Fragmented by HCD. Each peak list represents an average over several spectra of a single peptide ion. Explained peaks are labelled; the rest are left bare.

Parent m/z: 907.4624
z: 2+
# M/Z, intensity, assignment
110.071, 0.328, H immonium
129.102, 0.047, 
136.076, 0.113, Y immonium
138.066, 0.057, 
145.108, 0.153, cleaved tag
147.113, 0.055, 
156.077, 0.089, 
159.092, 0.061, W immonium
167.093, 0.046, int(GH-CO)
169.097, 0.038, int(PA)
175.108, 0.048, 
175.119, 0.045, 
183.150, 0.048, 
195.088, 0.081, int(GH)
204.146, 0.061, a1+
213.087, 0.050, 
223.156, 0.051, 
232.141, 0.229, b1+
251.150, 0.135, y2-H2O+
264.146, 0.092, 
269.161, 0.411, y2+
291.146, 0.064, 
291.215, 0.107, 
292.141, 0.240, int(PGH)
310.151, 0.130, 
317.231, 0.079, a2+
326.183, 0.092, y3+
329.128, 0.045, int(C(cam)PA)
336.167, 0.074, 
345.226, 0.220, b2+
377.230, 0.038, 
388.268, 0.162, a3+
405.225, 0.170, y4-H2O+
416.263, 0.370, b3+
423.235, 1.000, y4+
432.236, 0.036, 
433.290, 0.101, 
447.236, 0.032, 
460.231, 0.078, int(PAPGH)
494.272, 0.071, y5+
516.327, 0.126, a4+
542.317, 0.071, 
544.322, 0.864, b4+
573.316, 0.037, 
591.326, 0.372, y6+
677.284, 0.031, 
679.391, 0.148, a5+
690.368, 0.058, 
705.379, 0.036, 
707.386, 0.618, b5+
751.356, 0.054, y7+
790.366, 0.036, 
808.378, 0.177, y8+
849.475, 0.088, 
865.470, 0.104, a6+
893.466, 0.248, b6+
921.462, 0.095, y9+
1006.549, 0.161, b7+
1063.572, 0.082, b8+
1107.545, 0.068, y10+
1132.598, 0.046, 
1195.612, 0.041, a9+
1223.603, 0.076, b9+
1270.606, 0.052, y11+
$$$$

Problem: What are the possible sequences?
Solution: (itraq4)-SIAQYWLGC(cam)PAPGHL
Probability correct: 99%

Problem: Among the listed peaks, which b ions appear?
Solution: b1, b2, b3, b4, b5, b6, b7, b8 and b9.

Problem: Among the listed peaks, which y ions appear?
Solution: y2, y3, y4, y5, y6, y7, y8, y9, y10 and y11.